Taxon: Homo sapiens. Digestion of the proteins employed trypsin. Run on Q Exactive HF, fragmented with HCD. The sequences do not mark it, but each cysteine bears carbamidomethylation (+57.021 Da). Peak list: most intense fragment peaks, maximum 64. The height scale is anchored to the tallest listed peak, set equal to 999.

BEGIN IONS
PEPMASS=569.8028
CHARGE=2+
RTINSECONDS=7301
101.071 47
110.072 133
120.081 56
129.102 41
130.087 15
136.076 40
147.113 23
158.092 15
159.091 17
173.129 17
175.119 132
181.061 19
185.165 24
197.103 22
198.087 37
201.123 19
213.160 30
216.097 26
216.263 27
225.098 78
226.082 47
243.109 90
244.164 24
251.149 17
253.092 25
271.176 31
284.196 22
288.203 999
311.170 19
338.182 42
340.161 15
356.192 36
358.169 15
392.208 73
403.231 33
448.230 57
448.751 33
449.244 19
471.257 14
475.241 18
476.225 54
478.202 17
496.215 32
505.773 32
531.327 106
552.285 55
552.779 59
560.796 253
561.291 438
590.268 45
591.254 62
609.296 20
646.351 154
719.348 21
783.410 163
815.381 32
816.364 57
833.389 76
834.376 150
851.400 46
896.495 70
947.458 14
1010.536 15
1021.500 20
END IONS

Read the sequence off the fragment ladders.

With m/z 569.8028 and charge 2+, the precursor has a neutral mass of 1137.591 Da.

y series, C-terminal end first, starting from the mass of water plus a proton (19.018):
y1 175.119: +156.101 = R
y2 288.203: +113.084 = L/I
y3 403.231: +115.028 = D
y4 531.327: +128.096 = K
y5 646.351: +115.024 = D
y6 783.410: +137.059 = H
y7 896.495: +113.085 = L/I
y8 1010.536: +114.041 = N
MH+ exceeds the last y ion by 128.06, corresponding to Q

The b ions, taken from the N-terminus, build up from a proton (1.007):
b2 243.109: +242.102 = maybe N + Q; order not shown
b3 356.192: +113.083 = L/I
b? 851.400: +495.208 = a gap that this step does not resolve
From the last b ion to the whole peptide (MH+, less water): 269.19 = maybe L/I + R; order not shown

QNLHDKDLR matches; calculated mass 1137.589 Da. The mass differences alone cannot distinguish L from I.

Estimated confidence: 99%
Annotated peaks: 288.203 y2, 561.291 precursor-NH3²⁺, 560.796 precursor-H2O²⁺, 783.410 y6, 646.351 y5, 834.376 b7-NH3, 110.072 immonium H, 175.119 y1, 531.327 y4, 243.109 b2, 225.098 b2-H2O, 833.389 b7-H2O, 392.208 y6²⁺, 896.495 y7, 591.254 b5-NH3, 476.225 b4-NH3, 226.082 b2-NH3, 101.071 a1, 851.400 b7, 590.268 b5-H2O, 338.182 b3-H2O, 356.192 b3, 448.751 y7²⁺, 403.231 y3, 496.215 internal HDKD, 505.773 y8²⁺, 271.176 y2-NH3, 253.092 internal HD, 719.348 b6-NH3, 475.241 b4-H2O, 251.149 internal LH, 1010.536 y8, 158.092 y1-NH3, 947.458 b8-NH3